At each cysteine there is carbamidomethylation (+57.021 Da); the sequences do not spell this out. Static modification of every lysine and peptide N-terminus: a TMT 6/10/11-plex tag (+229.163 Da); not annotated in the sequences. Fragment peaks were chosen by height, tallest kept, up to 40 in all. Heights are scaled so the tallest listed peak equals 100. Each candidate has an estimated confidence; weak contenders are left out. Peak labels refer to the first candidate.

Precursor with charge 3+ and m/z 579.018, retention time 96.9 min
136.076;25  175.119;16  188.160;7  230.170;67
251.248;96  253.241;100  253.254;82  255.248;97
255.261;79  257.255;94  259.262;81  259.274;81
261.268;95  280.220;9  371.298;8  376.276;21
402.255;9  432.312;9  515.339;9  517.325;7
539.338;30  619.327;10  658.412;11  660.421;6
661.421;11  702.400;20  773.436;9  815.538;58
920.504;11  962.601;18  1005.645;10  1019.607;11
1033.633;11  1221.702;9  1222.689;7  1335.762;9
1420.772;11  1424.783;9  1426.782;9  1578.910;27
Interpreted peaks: {"y1 +K": 376.28, "y4 +YFS": 773.44, "y5 +F": 920.50, "b3 +KLD": 815.54, "b4 +F": 962.60, "imm. Y": 136.08, "cleaved tag": 230.17}
Peptide: KLDFYFSK
Estimated confidence: good, 90%
PTMs: only the fixed ones
Elemental formula: C76[13C]12H134N13[15N]3O19
Calculated monoisotopic mass: 1734.0325 Da
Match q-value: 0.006
Order not fixed by the main ion series: K1-D3, Y5-S7

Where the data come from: The biological material was derived from Mytilus galloprovincialis. Recorded for this sample: material: oocytes; multiplexed conditions: seawater control, DMSO 1.5 M, ethylene glycol 1.5 M, each cryoprotectant with flash freezing or monitored slow freezing; fraction: 8. The peptides result from digestion with trypsin. Instrument of acquisition: LTQ Orbitrap Elite.